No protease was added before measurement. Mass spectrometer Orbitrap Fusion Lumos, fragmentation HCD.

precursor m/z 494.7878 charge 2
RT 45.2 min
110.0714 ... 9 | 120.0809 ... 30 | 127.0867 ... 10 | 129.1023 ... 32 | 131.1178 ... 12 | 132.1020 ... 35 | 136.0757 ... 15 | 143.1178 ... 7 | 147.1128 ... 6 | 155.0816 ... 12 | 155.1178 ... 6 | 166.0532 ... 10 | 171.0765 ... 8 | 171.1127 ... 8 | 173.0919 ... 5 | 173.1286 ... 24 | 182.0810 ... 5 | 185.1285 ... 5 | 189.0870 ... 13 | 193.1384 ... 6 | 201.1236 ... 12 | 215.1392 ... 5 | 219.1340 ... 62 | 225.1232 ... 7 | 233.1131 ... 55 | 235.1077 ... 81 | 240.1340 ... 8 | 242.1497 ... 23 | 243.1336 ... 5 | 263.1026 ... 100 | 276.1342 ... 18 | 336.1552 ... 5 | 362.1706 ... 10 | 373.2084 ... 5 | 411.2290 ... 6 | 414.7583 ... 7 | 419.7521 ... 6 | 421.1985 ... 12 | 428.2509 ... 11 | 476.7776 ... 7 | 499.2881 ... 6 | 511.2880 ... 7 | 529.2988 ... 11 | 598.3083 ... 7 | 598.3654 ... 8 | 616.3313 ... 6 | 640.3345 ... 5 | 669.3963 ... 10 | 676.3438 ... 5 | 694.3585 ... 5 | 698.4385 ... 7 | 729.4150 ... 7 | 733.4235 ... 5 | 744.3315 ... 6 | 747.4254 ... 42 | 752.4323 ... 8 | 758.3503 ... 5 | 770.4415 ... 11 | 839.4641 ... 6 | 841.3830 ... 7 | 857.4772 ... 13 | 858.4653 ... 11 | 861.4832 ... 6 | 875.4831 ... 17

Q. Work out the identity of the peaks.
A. y1 = 132.1020, y2 = 219.1340, y7 = 747.4254, y8 = 875.4831, b2 = 242.1497, b4 = 499.2881, b6 = 669.3963, b7 = 770.4415, b8 = 857.4772, y2-H2O = 201.1236, y4-H2O = 373.2084, y7-H2O = 729.4150, y8-NH3 = 858.4653, b2-NH3 = 225.1232, b7-H2O = 752.4323, b8-H2O = 839.4641, internal KEVA = 428.2509

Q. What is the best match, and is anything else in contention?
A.
- IQKEVATSL (0.99)